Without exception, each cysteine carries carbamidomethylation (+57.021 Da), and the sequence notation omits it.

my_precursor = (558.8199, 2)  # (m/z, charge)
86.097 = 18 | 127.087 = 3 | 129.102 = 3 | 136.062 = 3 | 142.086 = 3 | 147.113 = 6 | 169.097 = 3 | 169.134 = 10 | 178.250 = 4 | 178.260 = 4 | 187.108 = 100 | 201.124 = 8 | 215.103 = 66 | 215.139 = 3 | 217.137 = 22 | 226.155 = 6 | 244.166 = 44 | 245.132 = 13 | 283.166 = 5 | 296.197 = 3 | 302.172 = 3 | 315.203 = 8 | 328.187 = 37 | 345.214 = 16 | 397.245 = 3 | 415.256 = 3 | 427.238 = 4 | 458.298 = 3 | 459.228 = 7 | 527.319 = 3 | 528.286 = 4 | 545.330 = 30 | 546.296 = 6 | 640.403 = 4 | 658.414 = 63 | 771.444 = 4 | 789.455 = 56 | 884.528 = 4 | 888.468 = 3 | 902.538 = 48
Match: DVLMISLTPK (99%)
Chemical formula: C50H89N11O15S
Monoisotopic mass: 1115.6260 Da
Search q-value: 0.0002
Measured neutral mass: 1115.625 Da
Order taken from the database: D1-V2
Ions assigned:
86.097 = 18 Imm-L/I | 127.087 = 3 ? | 129.102 = 3 y1-H2O | 136.062 = 3 ? | 142.086 = 3 ? | 147.113 = 6 y1 | 169.097 = 3 ? | 169.134 = 10 ? | 178.250 = 4 ? | 178.260 = 4 ? | 187.108 = 100 a2 | 201.124 = 8 int(IS) | 215.103 = 66 b2 | 215.139 = 3 int(LT) | 217.137 = 22 int(LM-CO) | 226.155 = 6 y2-H2O | 244.166 = 44 y2 | 245.132 = 13 int(LM) | 283.166 = 5 ? | 296.197 = 3 ? | 302.172 = 3 int(SLT) | 315.203 = 8 ? | 328.187 = 37 b3 | 345.214 = 16 y3 | 397.245 = 3 ? | 415.256 = 3 int(ISLT) | 427.238 = 4 ? | 458.298 = 3 y4 | 459.228 = 7 b4 | 527.319 = 3 y5-H2O | 528.286 = 4 ? | 545.330 = 30 y5 | 546.296 = 6 ? | 640.403 = 4 y6-H2O | 658.414 = 63 y6 | 771.444 = 4 y7-H2O | 789.455 = 56 y7 | 884.528 = 4 y8-H2O | 888.468 = 3 ? | 902.538 = 48 y8

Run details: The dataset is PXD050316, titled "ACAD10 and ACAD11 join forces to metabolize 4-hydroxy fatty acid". This sample is of Homo sapiens origin. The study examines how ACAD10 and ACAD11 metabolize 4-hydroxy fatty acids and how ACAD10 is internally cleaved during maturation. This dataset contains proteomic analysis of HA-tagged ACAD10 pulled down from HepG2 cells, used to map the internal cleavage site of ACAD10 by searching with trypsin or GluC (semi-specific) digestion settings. The sample: material: cell lysate affinity pull-down; extract: anti-HA pull-down. Protease used: trypsin. Spectra were recorded on Orbitrap Fusion Lumos using HCD fragmentation.